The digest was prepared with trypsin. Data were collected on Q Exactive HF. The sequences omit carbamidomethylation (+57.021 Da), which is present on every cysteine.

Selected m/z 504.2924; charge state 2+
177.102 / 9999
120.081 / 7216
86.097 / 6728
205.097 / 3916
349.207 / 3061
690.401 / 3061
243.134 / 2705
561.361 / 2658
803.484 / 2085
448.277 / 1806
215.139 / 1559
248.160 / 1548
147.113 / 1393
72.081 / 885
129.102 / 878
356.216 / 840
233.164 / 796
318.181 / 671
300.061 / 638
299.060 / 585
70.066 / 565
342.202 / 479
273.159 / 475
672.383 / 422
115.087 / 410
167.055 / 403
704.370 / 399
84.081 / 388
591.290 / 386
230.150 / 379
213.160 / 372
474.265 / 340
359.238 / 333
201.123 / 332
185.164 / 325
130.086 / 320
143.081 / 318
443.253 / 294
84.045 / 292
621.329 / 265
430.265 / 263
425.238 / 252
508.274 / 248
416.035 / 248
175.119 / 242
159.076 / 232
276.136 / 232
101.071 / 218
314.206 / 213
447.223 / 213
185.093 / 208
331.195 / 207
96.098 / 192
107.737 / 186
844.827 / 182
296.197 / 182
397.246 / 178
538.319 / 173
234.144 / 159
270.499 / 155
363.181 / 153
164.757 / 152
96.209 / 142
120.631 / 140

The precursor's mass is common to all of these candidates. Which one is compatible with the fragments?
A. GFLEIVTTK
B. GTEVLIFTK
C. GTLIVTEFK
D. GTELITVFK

Answer: A
The number of matched b and y ions is 10 for A, 3 for B, 2 for C and 2 for D.

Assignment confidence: near certain
Identified fragments: 72.081 imm(V); 84.045 imm(E-H2O); 84.081 imm(K-NH3); 86.097 imm(L/I); 120.081 imm(F); 129.102 y1-H2O; 130.086 y1-NH3; 147.113 y1; 177.102 a2; 185.164 IV-CO internal; 201.123 VT internal; 205.097 b2; 213.160 IV internal; 215.139 LE-CO internal; 230.150 y2-H2O; 243.134 LE internal; 248.160 y2; 296.197 IVT-H2O internal; 314.206 IVT internal; 318.181 b3; 331.195 y3-H2O; 342.202 EIV internal; 349.207 y3; 356.216 LEI internal; 430.265 y4-H2O; 447.223 b4; 448.277 y4; 561.361 y5; 690.401 y6; 803.484 y7